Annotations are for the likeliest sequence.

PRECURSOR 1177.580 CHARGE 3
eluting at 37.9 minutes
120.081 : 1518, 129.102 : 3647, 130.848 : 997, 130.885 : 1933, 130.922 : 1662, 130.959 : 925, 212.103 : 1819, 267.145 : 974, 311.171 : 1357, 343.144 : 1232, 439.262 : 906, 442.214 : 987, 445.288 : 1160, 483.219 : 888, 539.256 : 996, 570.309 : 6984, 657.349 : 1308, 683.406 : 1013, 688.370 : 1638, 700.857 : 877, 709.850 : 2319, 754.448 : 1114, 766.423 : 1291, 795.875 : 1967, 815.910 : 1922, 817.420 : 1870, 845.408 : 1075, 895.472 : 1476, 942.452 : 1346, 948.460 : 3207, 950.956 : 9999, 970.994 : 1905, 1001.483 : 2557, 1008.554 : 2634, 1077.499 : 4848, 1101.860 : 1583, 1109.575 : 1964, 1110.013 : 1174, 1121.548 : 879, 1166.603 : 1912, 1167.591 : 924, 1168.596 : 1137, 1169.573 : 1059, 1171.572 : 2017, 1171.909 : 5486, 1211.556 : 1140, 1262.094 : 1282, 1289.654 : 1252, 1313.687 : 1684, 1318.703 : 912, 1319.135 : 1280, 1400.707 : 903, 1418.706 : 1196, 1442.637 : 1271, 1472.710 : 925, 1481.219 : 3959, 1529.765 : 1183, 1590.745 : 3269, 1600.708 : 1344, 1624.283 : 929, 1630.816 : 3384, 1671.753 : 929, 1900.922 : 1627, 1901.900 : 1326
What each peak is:
| m/z | ion |
|---|---|
| 445.288 | y4 |
| 688.370 | y6 |
| 817.420 | y7 |
| 948.460 | y8 |
| 1077.499 | y9 |
| 539.256 | y9++ |
| 1289.654 | y11 |
| 1418.706 | y12 |
| 709.850 | y12++ |
| 1590.745 | y14 |
| 795.875 | y14++ |
| 845.408 | y15++ |
| 1900.922 | y17 |
| 950.956 | y17++ |
| 1001.483 | y18++ |
| 1211.556 | y22++ |
| 1262.094 | y23++ |
| 1481.219 | y27++ |
| 1101.860 | y31+++ |
| 439.262 | b5 |
| 570.309 | b6 |
| 766.423 | b8 |
| 895.472 | b9 |
| 1008.554 | b10 |
| 1166.603 | b12 |
| 1313.687 | b13 |
| 657.349 | b13++ |
| 1400.707 | b14 |
| 700.857 | b14++ |
| 1529.765 | b15 |
| 1630.816 | b16 |
| 815.910 | b16++ |
| 970.994 | b19++ |
| 1121.548 | b22++ |
| 129.102 | y1-H2O |
| 942.452 | y17-NH3++ |
| 1472.710 | y27-NH3++ |
| 1169.573 | b23-NH3++ |
| 1171.572 | parent-H2O+++ |
| 1171.909 | parent-NH3+++ |
| 212.103 | internal PN |
| 311.171 | internal PNV |
| 343.144 | internal GPGM |
| 483.219 | internal PNVGD |
| 120.081 | immonium F |
Candidate: KVGPGMPVEITGFSETPNVGDELVEMENERAAK
Match probability: 99%
Modified residues: none; Theoretical neutral mass: 3529.7069 Da; Intensity explained: 81%; Backbone bonds with an ion: 21 of 32; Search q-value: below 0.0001; Source protein: Translation initiation factor IF-2 (infB, B2UQQ3); Protein positions: 413-445; Taxon: Akkermansia muciniphila; Measured neutral mass: 3529.718 Da; Order taken from the database: K1-V2, G3-G5, P7-V8, P17-N18, G20-D21, L23-V24, N28-E29, R30-K33

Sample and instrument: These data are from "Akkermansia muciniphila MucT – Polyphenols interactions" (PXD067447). Source organism: Akkermansia muciniphila ATCC BAA-835. Experimental condition: strain: MucT (ATCC BAA-835); material: cells; medium: basal medium; treatment: vehicle control; time: 21 h. Proteins were cut into peptides with trypsin. Setup: Orbitrap Exploris 480, HCD.